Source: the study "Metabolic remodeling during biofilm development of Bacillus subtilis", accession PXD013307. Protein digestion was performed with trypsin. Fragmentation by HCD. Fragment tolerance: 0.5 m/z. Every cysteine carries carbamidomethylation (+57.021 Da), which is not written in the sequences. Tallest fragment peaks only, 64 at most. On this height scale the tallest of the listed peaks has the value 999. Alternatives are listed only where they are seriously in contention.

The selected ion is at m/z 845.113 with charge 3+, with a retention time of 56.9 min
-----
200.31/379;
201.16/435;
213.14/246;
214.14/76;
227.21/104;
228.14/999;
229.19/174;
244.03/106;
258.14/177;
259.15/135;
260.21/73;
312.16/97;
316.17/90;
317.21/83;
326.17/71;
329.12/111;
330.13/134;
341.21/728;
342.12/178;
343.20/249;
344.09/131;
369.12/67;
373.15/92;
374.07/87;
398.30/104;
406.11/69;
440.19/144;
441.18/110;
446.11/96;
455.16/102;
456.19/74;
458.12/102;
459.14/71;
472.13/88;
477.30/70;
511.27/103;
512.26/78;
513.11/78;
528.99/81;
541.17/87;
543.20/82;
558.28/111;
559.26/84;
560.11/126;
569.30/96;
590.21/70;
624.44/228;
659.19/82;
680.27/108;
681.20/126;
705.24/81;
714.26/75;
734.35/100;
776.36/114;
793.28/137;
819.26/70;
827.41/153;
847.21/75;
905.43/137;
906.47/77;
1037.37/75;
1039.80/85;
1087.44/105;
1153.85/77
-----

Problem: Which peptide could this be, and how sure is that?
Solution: NIIVAGEAEEFLPLEDLHAEPVK
Confidence: 99%

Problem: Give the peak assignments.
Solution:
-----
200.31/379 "unknown";
201.16/435 "unknown";
213.14/246 "unknown";
214.14/76 "unknown";
227.21/104 "unknown";
228.14/999 "b2 or y2-H2O";
229.19/174 "unknown";
244.03/106 "unknown";
258.14/177 "unknown";
259.15/135 "unknown";
260.21/73 "unknown";
312.16/97 "unknown";
316.17/90 "unknown";
317.21/83 "unknown";
326.17/71 "y3-NH3";
329.12/111 "unknown";
330.13/134 "unknown";
341.21/728 "b3";
342.12/178 "unknown";
343.20/249 "y3";
344.09/131 "unknown";
369.12/67 "unknown";
373.15/92 "unknown";
374.07/87 "unknown";
398.30/104 "unknown";
406.11/69 "unknown";
440.19/144 "b4";
441.18/110 "unknown";
446.11/96 "unknown";
455.16/102 "y4-NH3 or y8²⁺";
456.19/74 "unknown";
458.12/102 "unknown";
459.14/71 "unknown";
472.13/88 "y4";
477.30/70 "unknown";
511.27/103 "b5";
512.26/78 "unknown";
513.11/78 "unknown";
528.99/81 "unknown";
541.17/87 "unknown";
543.20/82 "y5";
558.28/111 "unknown";
559.26/84 "unknown";
560.11/126 "unknown";
569.30/96 "unknown";
590.21/70 "unknown";
624.44/228 "y11²⁺";
659.19/82 "unknown";
680.27/108 "y6";
681.20/126 "unknown";
705.24/81 "unknown";
714.26/75 "unknown";
734.35/100 "unknown";
776.36/114 "y7-NH3";
793.28/137 "y7";
819.26/70 "unknown";
827.41/153 "unknown";
847.21/75 "unknown";
905.43/137 "unknown";
906.47/77 "unknown";
1037.37/75 "y9";
1039.80/85 "unknown";
1087.44/105 "unknown";
1153.85/77 "y21²⁺"
-----

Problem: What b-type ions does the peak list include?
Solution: b3, b4 and b5.

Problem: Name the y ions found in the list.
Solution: y3, y4, y5, y6, y7, y9, y11 and y21.

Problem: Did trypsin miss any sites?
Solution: Zero missed sites.